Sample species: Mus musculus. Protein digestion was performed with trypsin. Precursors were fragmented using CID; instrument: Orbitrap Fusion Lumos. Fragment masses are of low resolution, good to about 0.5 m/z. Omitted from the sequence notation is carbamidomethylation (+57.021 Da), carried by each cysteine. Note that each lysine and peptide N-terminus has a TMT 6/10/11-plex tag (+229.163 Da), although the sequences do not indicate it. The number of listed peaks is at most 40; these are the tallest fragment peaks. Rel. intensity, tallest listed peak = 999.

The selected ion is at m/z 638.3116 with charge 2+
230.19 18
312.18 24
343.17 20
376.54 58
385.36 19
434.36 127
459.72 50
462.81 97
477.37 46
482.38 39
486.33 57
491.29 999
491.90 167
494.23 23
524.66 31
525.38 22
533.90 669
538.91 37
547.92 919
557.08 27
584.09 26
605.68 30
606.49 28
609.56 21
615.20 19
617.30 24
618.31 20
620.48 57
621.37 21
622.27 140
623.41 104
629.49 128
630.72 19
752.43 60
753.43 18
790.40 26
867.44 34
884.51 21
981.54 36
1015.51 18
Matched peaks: y7 (790.40), b3 (486.33), b4 (623.41), b5 (752.43), b6 (867.44), b6^2 (434.36), b7^2 (462.81), b8 (981.54), b8^2 (491.29), b9^2 (547.92), prec-18^2 (629.49), b5 isotope (753.43)
Match: NAAHEDGGIY, probability 99%
Modified residues: only the fixed ones
Mass error: -0.6 ppm
Share of listed intensity explained: 61%
Backbone bonds with an ion: 7 of 9
Protein: Titin (Ttn, A2ASS6)
Location: 19067-19076
Specificity: one end was not made by the enzyme
Residues the ladder does not order: N1-A3